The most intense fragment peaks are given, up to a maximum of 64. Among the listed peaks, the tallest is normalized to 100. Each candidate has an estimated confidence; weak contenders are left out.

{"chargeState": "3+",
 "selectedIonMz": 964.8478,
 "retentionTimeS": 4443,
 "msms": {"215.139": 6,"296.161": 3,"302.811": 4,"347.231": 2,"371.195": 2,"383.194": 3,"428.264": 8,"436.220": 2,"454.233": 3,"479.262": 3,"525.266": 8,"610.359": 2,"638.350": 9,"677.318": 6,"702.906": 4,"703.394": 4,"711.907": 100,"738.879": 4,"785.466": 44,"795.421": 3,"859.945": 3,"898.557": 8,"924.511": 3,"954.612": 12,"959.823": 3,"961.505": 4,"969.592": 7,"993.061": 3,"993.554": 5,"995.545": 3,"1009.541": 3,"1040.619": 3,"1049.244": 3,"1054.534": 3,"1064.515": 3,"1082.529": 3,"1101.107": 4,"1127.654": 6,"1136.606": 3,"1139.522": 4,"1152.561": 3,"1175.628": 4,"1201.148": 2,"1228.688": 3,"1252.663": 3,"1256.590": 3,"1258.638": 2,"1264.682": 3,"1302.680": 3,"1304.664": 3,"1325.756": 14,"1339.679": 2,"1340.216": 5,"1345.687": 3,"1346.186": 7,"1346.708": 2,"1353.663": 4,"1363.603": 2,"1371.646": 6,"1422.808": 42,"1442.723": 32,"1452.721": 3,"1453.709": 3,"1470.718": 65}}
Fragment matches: 428.264 (y_4), 785.466 (y_7), 898.557 (y_8), 969.592 (y_9), 1040.619 (y_10), 1127.654 (y_11), 1325.756 (y_13), 1422.808 (y_14), 711.907 (y_14^2), 1252.663 (y_25^2), 215.139 (b_2), 1371.646 (b_14), 1470.718 (b_15), 1054.534 (b_22^2), 702.906 (y_14-18^2), 703.394 (y_14-17^2), 924.511 (y_19-18^2), 371.195 (b_4-18), 677.318 (b_14-18^2), 1442.723 (a_15), 296.161 (int. PPT), 383.194 (int. PPTS), 454.233 (int. PPTSA), 525.266 (int. PPTSAA)
First choice: TLSSPSNRPSGEASVPPTSAALPFLPVGR, 0.90
Calculated monoisotopic mass: 2891.5141 Da | Explained intensity: 73% | Backbone bonds with an ion: 11 of 28 | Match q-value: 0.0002 | Protein match: Ataxin-2-like protein (Atxn2l, Q7TQH0) | Location: 419-447 | Precursor neutral mass: 2891.522 Da | Stretches of unproven order: T1-L2, P5-S14, P17-T18, P23-L25, P26-R29

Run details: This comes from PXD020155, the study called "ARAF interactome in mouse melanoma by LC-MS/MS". Organism: Mus musculus. The sample: strain: NRAS-mutated mouse melanoma cells; material: cultured melanoma cells; medium: HAM F-12 with 10% fetal bovine serum; extract: anti-ARAF immunoprecipitation, on-bead tryptic digest. Cleaved with trypsin. The peptide ions were fragmented by HCD; the mass spectrometer was Q Exactive HF-X.